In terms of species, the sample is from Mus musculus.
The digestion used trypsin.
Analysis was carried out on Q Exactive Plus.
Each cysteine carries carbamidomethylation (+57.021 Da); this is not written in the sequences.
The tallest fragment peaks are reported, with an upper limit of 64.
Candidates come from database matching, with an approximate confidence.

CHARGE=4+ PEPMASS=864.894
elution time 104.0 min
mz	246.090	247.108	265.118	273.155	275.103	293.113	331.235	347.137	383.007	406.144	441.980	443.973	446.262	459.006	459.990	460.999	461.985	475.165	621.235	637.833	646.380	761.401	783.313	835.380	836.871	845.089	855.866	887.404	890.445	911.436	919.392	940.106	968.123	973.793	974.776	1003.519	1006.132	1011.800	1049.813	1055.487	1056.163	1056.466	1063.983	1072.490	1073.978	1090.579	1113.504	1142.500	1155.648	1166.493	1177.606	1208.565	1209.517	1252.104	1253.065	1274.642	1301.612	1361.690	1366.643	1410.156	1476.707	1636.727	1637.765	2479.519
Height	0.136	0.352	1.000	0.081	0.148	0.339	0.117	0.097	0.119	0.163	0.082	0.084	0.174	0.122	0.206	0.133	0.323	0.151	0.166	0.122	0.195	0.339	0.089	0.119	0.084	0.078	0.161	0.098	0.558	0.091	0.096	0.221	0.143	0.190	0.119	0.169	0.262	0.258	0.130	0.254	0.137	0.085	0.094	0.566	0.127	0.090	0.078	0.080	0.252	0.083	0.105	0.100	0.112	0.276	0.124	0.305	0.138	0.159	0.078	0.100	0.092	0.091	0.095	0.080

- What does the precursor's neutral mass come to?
  Using (m/z − 1.00728) × 4, the mass is 3455.547 Da.

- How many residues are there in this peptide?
  32 residues in total.

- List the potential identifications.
  EYMNTSEVSSGKPVSSHCDSPSSIEDSLDLAK
Estimated confidence: 99%

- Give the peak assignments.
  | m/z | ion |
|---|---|
| 265.12 | a2 |
| 1072.49 | y20 2+ |
| 890.45 | y8 |
| 761.40 | y7 |
| 293.11 | b2 |
| 1274.64 | y12 |
| 1252.10 | y24 2+ |
| 1011.80 | y29 3+ |
| 1055.49 | y30 3+ |
| 940.11 | y27 3+ |
| 646.38 | y6 |
| 973.79 | y28 3+ |
| 446.26 | y4 |
| 1003.52 | y9 |
| 621.24 | b5-H2O |
| 406.14 | b3-H2O |
| 1361.69 | y13 |
| 275.10 | b2-H2O |
| 1301.61 | y25 2+ |
| 246.09 | internal-MN |
| 637.83 | y12 2+ |
| 331.24 | y3 |
| 1177.61 | y11 |
| 1208.57 | y23 2+ |
| 887.40 | y16 2+ |
| 347.14 | internal-MNT |
| 1063.98 | y20-NH3 2+ |
| 1476.71 | y14 |
| 1636.73 | y15 |
| 1090.58 | y10 |
| 273.16 | internal-SGK |

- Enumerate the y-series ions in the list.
  y3, y4, y6, y7, y8, y9, y10, y11, y12, y13, y14, y15, y16, y20, y23, y24, y25, y27, y28, y29 and y30.

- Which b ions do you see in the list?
  b2.